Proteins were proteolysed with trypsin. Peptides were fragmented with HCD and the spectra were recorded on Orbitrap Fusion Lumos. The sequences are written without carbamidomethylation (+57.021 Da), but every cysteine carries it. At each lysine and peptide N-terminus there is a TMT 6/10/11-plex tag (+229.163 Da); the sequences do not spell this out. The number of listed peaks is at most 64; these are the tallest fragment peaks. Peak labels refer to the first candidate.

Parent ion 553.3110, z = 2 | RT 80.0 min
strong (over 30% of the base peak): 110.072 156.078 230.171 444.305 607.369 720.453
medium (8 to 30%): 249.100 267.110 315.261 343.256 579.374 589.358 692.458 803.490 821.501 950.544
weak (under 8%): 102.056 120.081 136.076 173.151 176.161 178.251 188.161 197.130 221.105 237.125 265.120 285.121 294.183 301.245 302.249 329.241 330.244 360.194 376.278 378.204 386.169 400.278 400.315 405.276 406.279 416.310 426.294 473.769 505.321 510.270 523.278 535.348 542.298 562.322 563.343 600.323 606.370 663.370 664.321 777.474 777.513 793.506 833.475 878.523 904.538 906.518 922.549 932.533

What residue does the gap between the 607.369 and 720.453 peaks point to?
A gap of 113.084 fits leucine or isoleucine (L/I), residue mass 113.084.

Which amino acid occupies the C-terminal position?
Histidine, symbol H.

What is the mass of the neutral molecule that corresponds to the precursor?
It comes to 1104.607 Da, via (m/z − 1.00728) × 2.

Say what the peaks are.
y1 +H = 156.078; y2 +E = 285.121; y3 +T = 386.169; b1 +I = 343.256; b2 +T = 444.305; b3 +Y = 607.369; b4 +L = 720.453; b5 +T = 821.501; b6 +E = 950.544; y2-18 = 267.110; b2-18 = 426.294; b3-18 = 589.358; b5-18 = 803.490; b6-18 = 932.533; a1 = 315.261; a2 = 416.310; a3 = 579.374; a4 = 692.458; a5 = 793.506; a6 = 922.549; internal-TY-28 = 237.125; internal-TY = 265.120; internal-TYL-18 = 360.194; internal-TYL = 378.204; imm. E = 102.056; imm. H = 110.072; imm. Y = 136.076; tag ion = 230.171

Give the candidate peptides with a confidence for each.
1) ITYLTEH - 98%

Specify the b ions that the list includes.
b1, b2, b3, b4, b5 and b6.

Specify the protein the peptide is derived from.
Small ribosomal subunit protein uS15 (rpsO, Q24UJ1), residues 35 to 41.